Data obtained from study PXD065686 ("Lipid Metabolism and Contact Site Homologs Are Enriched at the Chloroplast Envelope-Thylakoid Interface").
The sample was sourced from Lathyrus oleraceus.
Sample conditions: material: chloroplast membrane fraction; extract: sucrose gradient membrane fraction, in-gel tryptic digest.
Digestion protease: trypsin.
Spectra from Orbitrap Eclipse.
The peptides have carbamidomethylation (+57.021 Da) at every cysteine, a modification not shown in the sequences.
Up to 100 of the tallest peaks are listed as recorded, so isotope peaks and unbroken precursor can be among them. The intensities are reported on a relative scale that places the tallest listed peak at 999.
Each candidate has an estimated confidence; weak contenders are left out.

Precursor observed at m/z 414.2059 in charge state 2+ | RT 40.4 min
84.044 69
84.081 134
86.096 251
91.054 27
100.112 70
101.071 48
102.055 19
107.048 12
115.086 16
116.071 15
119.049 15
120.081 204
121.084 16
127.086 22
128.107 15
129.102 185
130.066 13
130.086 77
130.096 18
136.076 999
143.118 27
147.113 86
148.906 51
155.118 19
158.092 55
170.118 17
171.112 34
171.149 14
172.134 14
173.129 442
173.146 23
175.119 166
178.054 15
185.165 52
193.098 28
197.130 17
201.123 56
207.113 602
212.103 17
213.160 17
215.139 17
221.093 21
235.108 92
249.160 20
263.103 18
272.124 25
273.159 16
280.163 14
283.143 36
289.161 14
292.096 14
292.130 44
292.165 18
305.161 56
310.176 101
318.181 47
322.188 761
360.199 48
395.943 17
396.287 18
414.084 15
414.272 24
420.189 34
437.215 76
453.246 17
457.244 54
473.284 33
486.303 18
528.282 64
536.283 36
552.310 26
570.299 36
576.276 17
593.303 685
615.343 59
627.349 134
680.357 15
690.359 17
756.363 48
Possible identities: {"AYGVDFR": "99%"}
Chemical formula: C38H54N10O11
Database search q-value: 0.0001
Taxon: Pisum sativum
Fragment annotation: 120.08 imm F, 121.08 imm F M+1, 136.08 imm Y, 158.09 y1-NH3, 175.12 y1, 193.10 internal YG-CO, 207.11 a2, 221.09 internal YG, 235.11 b2, 263.10 internal DF, 272.12 internal GVD, 292.13 b3, 305.16 y2-NH3, 322.19 y2, 420.19 y3-NH3, 437.22 y3, 536.28 y4, 576.28 y5-NH3, 593.30 y5, 756.36 y6